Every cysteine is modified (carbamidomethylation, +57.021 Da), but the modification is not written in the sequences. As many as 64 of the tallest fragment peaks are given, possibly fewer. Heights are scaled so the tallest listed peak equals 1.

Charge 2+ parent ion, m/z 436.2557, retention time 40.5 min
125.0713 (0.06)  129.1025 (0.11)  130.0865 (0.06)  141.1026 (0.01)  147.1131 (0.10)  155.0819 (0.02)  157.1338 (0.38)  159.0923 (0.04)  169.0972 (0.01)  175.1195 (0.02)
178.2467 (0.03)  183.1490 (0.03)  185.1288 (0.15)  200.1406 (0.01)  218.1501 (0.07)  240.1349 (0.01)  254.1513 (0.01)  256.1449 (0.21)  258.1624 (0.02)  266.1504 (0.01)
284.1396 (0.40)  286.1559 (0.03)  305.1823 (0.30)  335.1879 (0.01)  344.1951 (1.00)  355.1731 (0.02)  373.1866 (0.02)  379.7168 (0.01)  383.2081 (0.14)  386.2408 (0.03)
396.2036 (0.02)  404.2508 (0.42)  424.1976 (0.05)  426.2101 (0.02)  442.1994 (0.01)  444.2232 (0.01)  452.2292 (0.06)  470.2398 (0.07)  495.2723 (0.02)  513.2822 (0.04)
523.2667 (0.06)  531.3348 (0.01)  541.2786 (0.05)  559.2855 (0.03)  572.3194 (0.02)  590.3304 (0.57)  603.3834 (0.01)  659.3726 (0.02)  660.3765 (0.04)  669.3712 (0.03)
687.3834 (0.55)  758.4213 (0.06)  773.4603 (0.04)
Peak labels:
129.1025  y1-18
130.0865  y1-17
141.1026  AP-28 internal
147.1131  y1
157.1338  a2
159.0923  immonium W
169.0972  AP internal
185.1288  b2
200.1406  y2-18
218.1501  y2
256.1449  PW-28 internal
258.1624  WV-28 internal
284.1396  PW internal
286.1559  WV internal
305.1823  y3
335.1879  y6-18^2
344.1951  y6^2
373.1866  WVS internal
379.7168  y7^2
383.2081  PWV internal
386.2408  y4-18
404.2508  y4
444.2232  WVSA internal
470.2398  PWVS internal
541.2786  PWVSA internal
572.3194  y5-18
590.3304  y5
669.3712  y6-18
687.3834  y6
758.4213  y7
Assignment: LAPWVSAK
Confidence: 0.99
Also possible: none
Modified residues: none
Elemental formula: C42H66N10O10
Bonds covered: 7 of 7
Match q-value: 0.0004
Observed mass: 870.497 Da
Order taken from the database: none

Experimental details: The sample analysed here came from Moorella thermoacetica ATCC 39073. Sample details: strain: ATCC 39073. Digested with trypsin. Fragmentation by HCD; spectra measured on Orbitrap Fusion Lumos.